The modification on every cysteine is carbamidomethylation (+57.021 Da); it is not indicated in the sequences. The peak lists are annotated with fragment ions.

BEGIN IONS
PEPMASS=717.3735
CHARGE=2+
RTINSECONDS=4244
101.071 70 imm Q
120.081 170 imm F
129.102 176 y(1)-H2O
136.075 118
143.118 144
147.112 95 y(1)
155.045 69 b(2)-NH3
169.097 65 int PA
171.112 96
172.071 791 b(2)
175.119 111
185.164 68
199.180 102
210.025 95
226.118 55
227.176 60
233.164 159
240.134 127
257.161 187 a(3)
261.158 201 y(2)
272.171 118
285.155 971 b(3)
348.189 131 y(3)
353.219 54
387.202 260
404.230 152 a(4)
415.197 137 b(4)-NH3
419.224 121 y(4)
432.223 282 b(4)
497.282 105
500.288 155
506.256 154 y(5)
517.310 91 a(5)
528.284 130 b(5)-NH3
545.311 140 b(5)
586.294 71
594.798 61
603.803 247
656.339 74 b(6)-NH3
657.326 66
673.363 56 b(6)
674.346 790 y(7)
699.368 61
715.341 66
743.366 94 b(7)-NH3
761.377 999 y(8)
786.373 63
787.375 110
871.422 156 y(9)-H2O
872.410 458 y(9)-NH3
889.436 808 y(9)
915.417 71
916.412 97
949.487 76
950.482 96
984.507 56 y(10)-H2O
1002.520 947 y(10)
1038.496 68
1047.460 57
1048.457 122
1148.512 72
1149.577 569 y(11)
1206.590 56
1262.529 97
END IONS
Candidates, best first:
  GNLFLQSPASASNK (99%)
PTMs: none
Chemical formula: C62H100N18O21
Monoisotopic mass: 1432.7310 Da
Error: +1.0 ppm
Intensity explained: 73%
Cleavages seen: 11 of 13
Measured neutral mass: 1432.732 Da
Order taken from the database: G1-N2, P8-A9

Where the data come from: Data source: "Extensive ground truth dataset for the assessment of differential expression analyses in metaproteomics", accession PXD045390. For digestion, trypsin was used. Note that the data were acquired on Orbitrap Exploris 480 with HCD fragmentation.